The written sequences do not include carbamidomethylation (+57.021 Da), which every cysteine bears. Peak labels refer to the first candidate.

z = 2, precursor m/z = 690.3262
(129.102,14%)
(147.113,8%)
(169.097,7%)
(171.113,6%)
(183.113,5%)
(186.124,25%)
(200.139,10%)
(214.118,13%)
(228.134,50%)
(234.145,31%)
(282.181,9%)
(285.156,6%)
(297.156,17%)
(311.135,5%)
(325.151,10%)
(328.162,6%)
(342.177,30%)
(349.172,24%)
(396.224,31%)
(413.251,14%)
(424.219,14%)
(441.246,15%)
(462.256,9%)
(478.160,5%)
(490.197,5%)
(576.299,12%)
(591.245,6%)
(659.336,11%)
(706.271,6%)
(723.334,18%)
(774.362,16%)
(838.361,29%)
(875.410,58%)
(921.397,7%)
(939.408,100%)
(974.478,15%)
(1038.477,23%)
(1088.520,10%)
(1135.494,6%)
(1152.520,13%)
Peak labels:
| m/z | ion |
|---|---|
| 129.102 | y1-H2O+ |
| 147.113 | y1+ |
| 171.113 | int(GL) |
| 186.124 | int(NV-CO) |
| 200.139 | a3+ |
| 214.118 | int(NV) |
| 228.134 | b3+ |
| 234.145 | y2+ |
| 285.156 | int(GLN) |
| 325.151 | b4-NH3+ |
| 342.177 | b4+ |
| 349.172 | y3+ |
| 413.251 | a5+ |
| 424.219 | b5-NH3+ |
| 441.246 | b5+ |
| 462.256 | y4+ |
| 478.160 | int(TDM(+15.99)N) |
| 490.197 | int(DM(+15.99)NL) |
| 576.299 | y5+ |
| 659.336 | y6-CH4SO+ |
| 723.334 | y6+ |
| 774.362 | y7-CH4SO+ |
| 838.361 | y7+ |
| 875.410 | y8-CH4SO+ |
| 921.397 | y8-H2O+ |
| 939.408 | y8+ |
| 974.478 | y9-CH4SO+ |
| 1038.477 | y9+ |
| 1088.520 | y10-CH4SO+ |
| 1135.494 | y10-NH3+ |
| 1152.520 | y10+ |
Peptide: GGLNVTDM(+15.99)NLDSK
P(correct): 99%
Modified residues: oxidation on M8
Molecular formula: C55H94N16O23S
Precursor mass error: -1.4 ppm
Intensity explained: 87%
Backbone bonds with an ion: 10 of 12
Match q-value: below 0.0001
Protein: Uncharacterized protein (CTM62_04450, A0A2D3M3Q3)

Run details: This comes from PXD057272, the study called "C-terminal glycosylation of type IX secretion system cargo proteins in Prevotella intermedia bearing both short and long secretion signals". Source species: Prevotella intermedia ATCC 25611 = DSM 20706. Sample conditions: strain: ATCC 25611; medium: brain-heart infusion and tryptic soy broth with hemin, vitamin K and cysteine; time: 24 h growth. Enzyme used for proteolysis: trypsin. Tandem mass spectra were obtained on Orbitrap Fusion Lumos.